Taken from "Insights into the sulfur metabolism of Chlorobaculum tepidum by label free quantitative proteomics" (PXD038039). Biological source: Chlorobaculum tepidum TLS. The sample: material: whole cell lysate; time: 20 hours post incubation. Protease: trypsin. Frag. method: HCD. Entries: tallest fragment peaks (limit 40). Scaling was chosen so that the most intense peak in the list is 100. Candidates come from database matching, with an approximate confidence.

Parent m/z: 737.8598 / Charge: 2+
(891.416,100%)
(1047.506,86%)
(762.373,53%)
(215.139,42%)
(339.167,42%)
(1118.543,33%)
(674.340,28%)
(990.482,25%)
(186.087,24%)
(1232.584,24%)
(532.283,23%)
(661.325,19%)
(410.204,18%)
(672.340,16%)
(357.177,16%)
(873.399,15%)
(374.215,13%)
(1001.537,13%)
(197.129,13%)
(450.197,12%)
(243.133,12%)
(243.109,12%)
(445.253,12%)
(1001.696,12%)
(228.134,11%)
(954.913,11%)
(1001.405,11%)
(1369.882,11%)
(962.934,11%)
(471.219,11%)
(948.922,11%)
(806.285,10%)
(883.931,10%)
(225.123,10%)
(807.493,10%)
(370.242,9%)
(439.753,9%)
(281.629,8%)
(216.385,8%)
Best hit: ELNAGVETESAAQR 99%
PTMs: none | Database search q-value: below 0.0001 | Organism: Chlorobaculum tepidum | Order not fixed by the main ion series: E1-L2, A12-R14
Marked peaks: 186.087 -> int(NA) | 215.139 -> a2 | 225.123 -> b2-H2O | 228.134 -> int(LN) | 243.109 -> int(NAG) | 243.133 -> b2 | 339.167 -> b3-H2O | 357.177 -> b3 | 374.215 -> y3 | 410.204 -> b4-H2O | 445.253 -> y4 | 532.283 -> y5 | 661.325 -> y6 | 762.373 -> y7 | 873.399 -> y8-H2O | 891.416 -> y8 | 990.482 -> y9 | 1047.506 -> y10 | 1118.543 -> y11 | 1232.584 -> y12